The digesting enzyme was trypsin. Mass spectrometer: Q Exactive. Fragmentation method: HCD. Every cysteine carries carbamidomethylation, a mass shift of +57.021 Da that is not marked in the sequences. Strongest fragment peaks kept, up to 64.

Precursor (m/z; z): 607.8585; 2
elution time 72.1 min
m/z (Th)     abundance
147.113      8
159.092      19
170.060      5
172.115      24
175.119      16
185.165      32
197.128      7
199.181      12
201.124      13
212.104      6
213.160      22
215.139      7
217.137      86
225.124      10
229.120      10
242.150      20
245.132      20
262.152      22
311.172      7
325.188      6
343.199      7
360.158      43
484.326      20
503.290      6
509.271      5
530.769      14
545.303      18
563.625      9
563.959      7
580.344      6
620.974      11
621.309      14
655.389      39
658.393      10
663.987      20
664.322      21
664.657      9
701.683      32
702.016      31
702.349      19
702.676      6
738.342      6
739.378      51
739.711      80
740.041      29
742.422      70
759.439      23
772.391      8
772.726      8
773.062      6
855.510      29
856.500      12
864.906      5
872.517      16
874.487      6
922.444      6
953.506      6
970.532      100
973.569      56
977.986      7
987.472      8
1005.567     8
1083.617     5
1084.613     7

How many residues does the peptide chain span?
11 residues.

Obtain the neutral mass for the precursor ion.
1213.702 Da; that is (m/z − 1.00728) times 2.

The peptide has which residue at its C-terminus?
R, arginine.

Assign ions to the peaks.
175.119 [y1+], 545.303 [y5+], 658.393 [y6+], 759.439 [y7+], 872.517 [y8+], 973.569 [y9+], 242.150 [b2+], 343.199 [b3+], 742.422 [y7-NH3+], 1083.617 [y10-H2O+], 1084.613 [y10-NH3+], 225.124 [b2-NH3+], 325.188 [b3-H2O+]

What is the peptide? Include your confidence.
LQTLTLGLAER - very strong, 99%

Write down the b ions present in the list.
b2 and b3.

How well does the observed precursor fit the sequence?
The calculated value is m/z 607.8588, and the resulting error is -0.5 ppm.